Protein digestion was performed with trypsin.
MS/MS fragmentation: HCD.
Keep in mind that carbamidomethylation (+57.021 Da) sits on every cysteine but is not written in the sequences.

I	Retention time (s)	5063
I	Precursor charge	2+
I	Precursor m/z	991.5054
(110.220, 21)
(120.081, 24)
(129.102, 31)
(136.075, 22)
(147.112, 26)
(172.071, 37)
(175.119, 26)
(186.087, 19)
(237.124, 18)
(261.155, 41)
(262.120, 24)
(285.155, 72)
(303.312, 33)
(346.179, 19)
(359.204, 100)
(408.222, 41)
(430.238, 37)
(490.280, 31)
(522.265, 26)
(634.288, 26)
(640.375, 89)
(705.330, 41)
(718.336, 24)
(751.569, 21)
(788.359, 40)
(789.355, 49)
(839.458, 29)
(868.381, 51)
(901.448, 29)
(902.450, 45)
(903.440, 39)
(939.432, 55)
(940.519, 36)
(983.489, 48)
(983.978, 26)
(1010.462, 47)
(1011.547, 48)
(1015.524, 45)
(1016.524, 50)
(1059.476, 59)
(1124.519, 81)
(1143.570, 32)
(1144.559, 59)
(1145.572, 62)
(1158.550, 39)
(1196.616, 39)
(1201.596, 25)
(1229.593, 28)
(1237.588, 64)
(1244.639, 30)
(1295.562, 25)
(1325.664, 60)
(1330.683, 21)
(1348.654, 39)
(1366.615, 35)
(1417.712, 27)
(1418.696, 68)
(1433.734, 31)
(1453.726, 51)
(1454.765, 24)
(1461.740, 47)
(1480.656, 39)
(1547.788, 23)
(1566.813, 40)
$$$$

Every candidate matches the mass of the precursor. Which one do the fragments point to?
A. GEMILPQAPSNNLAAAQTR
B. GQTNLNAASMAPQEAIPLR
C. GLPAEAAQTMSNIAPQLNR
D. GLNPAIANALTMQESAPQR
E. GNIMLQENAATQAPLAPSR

E.

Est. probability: 99%
Marked peaks:
172.071: b2
175.119: y1
285.155: b3
359.204: y3
430.238: y4
640.375: y6
839.458: y8
940.519: y9
1011.547: y10
1196.616: y12
1325.664: y13
1453.726: y14
1566.813: y15